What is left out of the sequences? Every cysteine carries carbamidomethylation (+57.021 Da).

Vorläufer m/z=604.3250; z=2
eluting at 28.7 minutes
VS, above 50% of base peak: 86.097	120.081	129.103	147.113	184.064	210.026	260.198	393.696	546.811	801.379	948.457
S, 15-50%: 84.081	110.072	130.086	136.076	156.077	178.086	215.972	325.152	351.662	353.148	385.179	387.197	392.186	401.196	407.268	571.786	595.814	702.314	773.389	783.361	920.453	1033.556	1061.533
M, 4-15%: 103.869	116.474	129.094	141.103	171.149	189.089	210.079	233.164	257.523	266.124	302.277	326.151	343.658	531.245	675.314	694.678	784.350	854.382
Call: DTSRNQVFLK
Assignment confidence: confident
Mods: none
Theoretical neutral mass: 1206.6357 Da
Intensity explained: 58%
Bonds covered: 5 of 9
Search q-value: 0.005
Protein: Immunoglobulin heavy variable V8-12 (Ighv8-12, A0A0G2JDE1)
Residues: 93-102
Taxon: Mus musculus
Fragment matches: 84.081 [imm. K-17], 86.097 [imm. L/I], 120.081 [imm. F], 129.103 [y1-18], 130.086 [y1-17], 147.113 [y1], 189.089 [a2], 260.198 [y2], 351.662 [b6^2], 392.186 [b7-18^2], 401.196 [b7^2], 407.268 [y3], 546.811 [y9^2], 595.814 [p-17^2], 702.314 [b6], 773.389 [a7], 783.361 [b7-18], 784.350 [b7-17], 801.379 [b7], 920.453 [a8], 948.457 [b8], 1061.533 [b9]

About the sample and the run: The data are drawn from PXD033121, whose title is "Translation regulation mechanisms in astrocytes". Derived from Mus musculus. Proteins were cut into peptides with trypsin. The mass spectrometer used was Q Exactive HF, with HCD as the fragmentation method.